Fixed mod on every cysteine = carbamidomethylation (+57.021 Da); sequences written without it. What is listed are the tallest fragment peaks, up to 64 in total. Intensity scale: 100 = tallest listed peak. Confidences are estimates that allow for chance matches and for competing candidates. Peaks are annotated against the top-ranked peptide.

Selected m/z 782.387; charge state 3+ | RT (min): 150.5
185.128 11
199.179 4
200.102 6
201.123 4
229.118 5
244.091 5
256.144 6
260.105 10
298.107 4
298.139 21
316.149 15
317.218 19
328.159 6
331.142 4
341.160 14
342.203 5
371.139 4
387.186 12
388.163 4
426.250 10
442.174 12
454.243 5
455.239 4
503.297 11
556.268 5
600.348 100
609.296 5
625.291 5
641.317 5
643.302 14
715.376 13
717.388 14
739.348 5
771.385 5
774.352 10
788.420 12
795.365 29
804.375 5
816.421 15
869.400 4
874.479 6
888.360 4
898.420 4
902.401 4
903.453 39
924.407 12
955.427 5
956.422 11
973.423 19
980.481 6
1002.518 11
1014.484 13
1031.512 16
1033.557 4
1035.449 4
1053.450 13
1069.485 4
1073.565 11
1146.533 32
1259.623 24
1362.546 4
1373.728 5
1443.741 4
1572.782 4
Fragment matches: y3 +GIK at 317.218, y4 +W at 503.297, y5 +P at 600.348, y6 +D at 715.376, y7 +T at 816.421, y8 +S at 903.453, y9 +Q at 1031.512, y10 +D at 1146.533, y11 +L at 1259.623, y13 +AI at 1443.741, b3 +DSI at 316.149, b4 +A at 387.186, b6 +QQ at 643.302, b8 +MQ at 902.401, y9-NH3 at 1014.484, b3-H2O at 298.139, b6-H2O at 625.291, b9-H2O at 955.427, b10-NH3 at 1069.485, IA internal at 185.128, AQ internal at 200.102, SI internal at 201.123, LD internal at 229.118, DQ internal at 244.091, QM internal at 260.105, AQQ internal at 328.159, MQA internal at 331.142, PWG internal at 341.160, ILD internal at 342.203, QQM internal at 388.163, PWGI internal at 454.243
Candidate: DSIAQQMQAILDQSTDPWGIK
Match probability: 0.99
Not ruled out: none close
Share of listed intensity explained: 63%
Bonds covered: 13 of 20
Measured neutral mass: 2344.139 Da
Further peaks fit a co-eluting peptide: AFVHWYVGEGM(ox)EEGEFSEAR [z=3] - b4 at 455.239, y5 at 609.296, b5 at 641.317, y7 at 795.365, b6 at 804.375, y8 at 924.407, y9 at 1053.450

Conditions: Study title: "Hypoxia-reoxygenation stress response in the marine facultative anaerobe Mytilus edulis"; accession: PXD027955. Material from Mytilus edulis was analysed. The study tests how isolated mitochondria of the blue mussel respond to acute hypoxia-reoxygenation stress (10 min anoxia then 15 min reoxygenation) compared with normoxic controls. Enriched mitochondrial phosphoproteins were analysed by label-free LC-MS/MS in five biological replicates per condition. Recorded for this sample: material: digestive gland mitochondria; extract: phosphoprotein enrichment; treatment: hypoxia-reoxygenation (10 min anoxia, 15 min reoxygenation). Enzyme used for proteolysis: trypsin. Acquisition was done on Q Exactive.